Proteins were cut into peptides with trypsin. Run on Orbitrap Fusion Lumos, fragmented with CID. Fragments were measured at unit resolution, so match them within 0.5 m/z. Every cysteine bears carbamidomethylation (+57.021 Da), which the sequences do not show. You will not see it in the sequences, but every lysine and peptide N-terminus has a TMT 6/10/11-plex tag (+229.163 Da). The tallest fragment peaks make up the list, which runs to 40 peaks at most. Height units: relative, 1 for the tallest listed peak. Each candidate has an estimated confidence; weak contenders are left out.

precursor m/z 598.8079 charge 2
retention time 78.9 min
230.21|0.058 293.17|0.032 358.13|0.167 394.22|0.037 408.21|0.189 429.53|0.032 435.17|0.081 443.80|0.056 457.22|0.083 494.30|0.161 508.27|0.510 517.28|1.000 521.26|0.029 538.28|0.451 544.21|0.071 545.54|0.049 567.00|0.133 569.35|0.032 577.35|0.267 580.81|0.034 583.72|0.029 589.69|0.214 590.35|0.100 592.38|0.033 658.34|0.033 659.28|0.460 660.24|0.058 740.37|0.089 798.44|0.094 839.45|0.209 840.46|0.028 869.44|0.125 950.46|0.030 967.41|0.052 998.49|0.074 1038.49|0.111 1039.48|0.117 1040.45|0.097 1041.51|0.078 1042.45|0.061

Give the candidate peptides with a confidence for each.
QVSDRAEY [near certain]

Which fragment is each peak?
- 293.17: y2-H2O
- 358.13: b1
- 408.21: b5++
- 443.80: b6++
- 457.22: b2
- 508.27: b7++
- 521.26: y4-NH3
- 538.28: y4
- 544.21: b3
- 589.69: precursor-H2O++
- 659.28: b4
- 660.24: b4 isotope
- 740.37: y6
- 798.44: b5-NH3
- 839.45: y7
- 840.46: y7 isotope
- 869.44: b6-NH3
- 998.49: b7-NH3

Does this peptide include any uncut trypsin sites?
Number missed: 1, directly after R5.

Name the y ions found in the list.
y4, y6 and y7.